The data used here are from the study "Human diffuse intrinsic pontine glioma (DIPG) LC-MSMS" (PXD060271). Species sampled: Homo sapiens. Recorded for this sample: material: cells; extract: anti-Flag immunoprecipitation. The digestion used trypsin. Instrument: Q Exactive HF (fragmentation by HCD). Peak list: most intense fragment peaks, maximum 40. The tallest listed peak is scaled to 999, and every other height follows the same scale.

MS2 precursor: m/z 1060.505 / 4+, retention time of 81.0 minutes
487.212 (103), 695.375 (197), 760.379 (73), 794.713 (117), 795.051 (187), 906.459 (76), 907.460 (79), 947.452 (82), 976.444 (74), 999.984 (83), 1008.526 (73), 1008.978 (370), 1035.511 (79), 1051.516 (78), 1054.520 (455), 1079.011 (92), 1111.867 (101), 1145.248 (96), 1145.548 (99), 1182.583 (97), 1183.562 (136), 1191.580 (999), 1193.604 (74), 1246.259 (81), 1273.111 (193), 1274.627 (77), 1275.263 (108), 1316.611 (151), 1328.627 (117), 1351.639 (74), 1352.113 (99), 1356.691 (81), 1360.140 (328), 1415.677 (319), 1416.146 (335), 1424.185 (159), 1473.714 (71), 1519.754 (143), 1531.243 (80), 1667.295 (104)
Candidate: GVLFSSSEVSADNVQSSYPQSANHLDYSSKPFDFASSVGK (strong, 90%)
Calculated monoisotopic mass: 4237.9716 Da
Matched intensity: 69%
Cleavages seen: 14 of 39
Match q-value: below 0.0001
Source protein: Isoform 2 of HBS1-like protein (HBS1L, Q9Y450-2)
Location: 144-183
Species: Homo sapiens
Observed mass: 4237.991 Da
Order not fixed by the main ion series: G1-V9, S10-N13, P19-Q20, N23-D26, S28-K30, P31-D33, F34-K40
Interpreted peaks: 695.375 is y7, 760.379 is y14²⁺, 794.713 is y22³⁺, 795.051 is y22³⁺ iso1, 906.459 is b9, 907.460 is b9 iso1, 999.984 is y18²⁺, 1035.511 is y19²⁺, 1054.520 is y10, 1079.011 is y20²⁺, 1111.867 is y31³⁺, 1182.583 is y22-H2O²⁺, 1191.580 is y22²⁺, 1273.111 is y23²⁺, 1316.611 is y24²⁺, 1351.639 is b26-H2O²⁺, 1352.113 is b26-NH3²⁺, 1356.691 is y13, 1360.140 is y25²⁺, 1415.677 is y26-NH3²⁺, 1424.185 is y26²⁺, 1473.714 is y27²⁺, 1519.754 is y14, 1667.295 is y31²⁺